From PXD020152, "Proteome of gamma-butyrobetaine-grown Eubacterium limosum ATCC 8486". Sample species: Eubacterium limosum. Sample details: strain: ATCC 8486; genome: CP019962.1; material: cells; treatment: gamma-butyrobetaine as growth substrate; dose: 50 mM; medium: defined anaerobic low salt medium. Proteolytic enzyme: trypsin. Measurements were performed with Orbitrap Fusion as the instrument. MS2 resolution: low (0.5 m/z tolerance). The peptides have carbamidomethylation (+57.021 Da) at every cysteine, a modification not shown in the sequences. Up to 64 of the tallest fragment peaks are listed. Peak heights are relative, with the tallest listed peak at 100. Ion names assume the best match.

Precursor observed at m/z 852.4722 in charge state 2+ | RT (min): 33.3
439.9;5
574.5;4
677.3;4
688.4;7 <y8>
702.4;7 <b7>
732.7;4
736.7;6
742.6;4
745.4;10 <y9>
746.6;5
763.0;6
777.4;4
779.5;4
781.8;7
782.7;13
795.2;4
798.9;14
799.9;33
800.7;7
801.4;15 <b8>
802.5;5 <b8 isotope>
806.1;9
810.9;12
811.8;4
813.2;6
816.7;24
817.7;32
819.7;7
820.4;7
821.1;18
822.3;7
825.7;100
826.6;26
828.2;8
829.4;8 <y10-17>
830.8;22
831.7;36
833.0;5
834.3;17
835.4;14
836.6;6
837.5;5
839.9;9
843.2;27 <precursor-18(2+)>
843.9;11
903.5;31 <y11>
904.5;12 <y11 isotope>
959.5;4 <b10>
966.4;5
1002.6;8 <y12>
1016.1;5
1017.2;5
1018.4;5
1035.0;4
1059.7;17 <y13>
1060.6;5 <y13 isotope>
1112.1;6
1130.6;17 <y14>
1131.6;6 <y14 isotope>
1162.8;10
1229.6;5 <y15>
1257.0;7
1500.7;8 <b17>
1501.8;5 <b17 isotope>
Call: VDIFVAGVGTGGTLGGVGK
Probability: 99%
Mods: none | Monoisotopic mass: 1702.9254 Da | Cleavages seen: 8 of 18 | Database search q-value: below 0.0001 | Order not shown by the fragments: V1-F4, G9-T10, G12-V17, G18-K19